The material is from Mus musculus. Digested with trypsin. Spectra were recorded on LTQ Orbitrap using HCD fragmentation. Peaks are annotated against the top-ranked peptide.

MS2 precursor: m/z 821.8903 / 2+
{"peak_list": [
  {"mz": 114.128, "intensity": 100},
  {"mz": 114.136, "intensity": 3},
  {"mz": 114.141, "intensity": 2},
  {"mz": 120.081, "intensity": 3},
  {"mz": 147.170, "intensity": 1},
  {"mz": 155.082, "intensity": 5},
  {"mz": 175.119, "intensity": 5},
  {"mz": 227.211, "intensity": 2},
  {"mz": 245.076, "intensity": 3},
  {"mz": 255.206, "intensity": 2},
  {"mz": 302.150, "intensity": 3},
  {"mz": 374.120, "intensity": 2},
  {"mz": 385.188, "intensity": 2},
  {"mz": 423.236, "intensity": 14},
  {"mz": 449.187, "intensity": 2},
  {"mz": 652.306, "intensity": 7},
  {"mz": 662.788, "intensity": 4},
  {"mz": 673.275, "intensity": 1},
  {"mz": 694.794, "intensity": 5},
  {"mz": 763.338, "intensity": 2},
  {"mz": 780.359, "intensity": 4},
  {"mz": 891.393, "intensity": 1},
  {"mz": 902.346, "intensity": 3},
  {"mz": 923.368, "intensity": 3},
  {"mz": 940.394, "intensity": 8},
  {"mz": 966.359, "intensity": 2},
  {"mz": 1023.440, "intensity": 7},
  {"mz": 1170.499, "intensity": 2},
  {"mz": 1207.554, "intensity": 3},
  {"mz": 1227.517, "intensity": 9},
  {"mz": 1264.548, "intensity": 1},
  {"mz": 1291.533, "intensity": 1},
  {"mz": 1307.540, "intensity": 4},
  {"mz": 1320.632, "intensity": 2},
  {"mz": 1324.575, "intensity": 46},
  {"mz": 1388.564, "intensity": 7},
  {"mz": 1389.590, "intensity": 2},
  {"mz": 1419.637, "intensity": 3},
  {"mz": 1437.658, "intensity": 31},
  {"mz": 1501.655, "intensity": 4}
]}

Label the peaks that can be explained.
a1 114.128, imm F 120.081, int. PG 155.082, y1 175.119, a2 227.211, b2 255.206, int. PGF 302.150, y3 423.236, int. PGFM(ox) 449.187, y6 652.306, y12-CH4SO 2+ 662.788, y12 2+ 694.794, y7-NH3 763.338, y7 780.359, y8-NH3 923.368, y8 940.394, y10-CH4SO 1170.499, y11-CH4SO 1227.517, y11 1291.533, y12-CH4SO 1324.575, y12 1388.564, y13-CH4SO 1437.658, y13 1501.655

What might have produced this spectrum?
(me2)-IIPGFM(ox)C(cam)QGGDFTR (probable)

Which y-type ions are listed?
y1, y3, y6, y7, y8, y11, y12 and y13.

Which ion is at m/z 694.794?
Ion y12 2+ is the peak at m/z 694.794: the last 12 residues (PGFMCQGGDFTR), charge 2+.